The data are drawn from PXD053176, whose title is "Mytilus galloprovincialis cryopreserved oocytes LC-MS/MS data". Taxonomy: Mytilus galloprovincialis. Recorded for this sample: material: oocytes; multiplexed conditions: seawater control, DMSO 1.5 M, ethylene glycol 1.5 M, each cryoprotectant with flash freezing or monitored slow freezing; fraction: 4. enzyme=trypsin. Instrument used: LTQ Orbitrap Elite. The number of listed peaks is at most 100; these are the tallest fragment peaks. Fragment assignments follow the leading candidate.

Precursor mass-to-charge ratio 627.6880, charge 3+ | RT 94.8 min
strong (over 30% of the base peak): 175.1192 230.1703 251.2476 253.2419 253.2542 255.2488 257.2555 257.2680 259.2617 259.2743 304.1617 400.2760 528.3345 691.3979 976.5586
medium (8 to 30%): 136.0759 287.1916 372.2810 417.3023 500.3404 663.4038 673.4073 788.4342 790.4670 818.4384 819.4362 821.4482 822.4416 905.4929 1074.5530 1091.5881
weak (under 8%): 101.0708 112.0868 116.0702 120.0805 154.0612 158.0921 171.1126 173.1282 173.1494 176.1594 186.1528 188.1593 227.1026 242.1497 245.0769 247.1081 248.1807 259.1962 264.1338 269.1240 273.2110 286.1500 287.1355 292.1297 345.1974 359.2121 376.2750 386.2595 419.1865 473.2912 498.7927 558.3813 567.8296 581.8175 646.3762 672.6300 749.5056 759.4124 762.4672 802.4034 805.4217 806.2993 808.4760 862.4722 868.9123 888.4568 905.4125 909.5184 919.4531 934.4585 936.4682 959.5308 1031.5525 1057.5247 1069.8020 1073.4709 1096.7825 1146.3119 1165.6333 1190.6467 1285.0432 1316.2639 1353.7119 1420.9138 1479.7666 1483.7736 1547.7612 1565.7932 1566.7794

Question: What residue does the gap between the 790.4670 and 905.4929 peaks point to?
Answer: The spacing of 115.0259 matches asparagine (N) with deamidation, whose residue mass is 115.0269.

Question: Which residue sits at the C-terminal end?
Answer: Arginine, i.e. R.

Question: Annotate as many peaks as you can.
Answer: y1 175.1192, y2 304.1617, y3 419.1865, y6 976.5586, y7 1091.5881, y8 1190.6467, y9 1353.7119, b1 287.1916, b2 400.2760, b3 528.3345, b4 691.3979, b5 790.4670, b6 905.4929, y1-NH3 158.0921, y2-H2O 286.1500, y2-NH3 287.1355, y4-NH3 759.4124, y6-NH3 959.5308, y7-NH3 1074.5530, a1 259.1962, a2 372.2810, a3 500.3404, a4 663.4038, a5 762.4672, internal-SLK(+229.16) 558.3813, internal-N(+0.98)SLK(+229.16) 673.4073, immonium Q 101.0708, immonium R-NH3 112.0868, immonium Y 136.0759, whole tag 230.1703

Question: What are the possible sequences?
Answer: (+229.16)-GLQYVN(+0.98)SLK(+229.16)DER, 99%

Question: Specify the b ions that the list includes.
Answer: b1, b2, b3, b4, b5 and b6.

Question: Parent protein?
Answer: Actin-modulator (MGAL_10B052904, A0A8B6HHG6), residues 219 to 230; number of other genes with the same peptide: 1.

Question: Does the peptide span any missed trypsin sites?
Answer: Yes, 1; the enzyme did not cut after K9.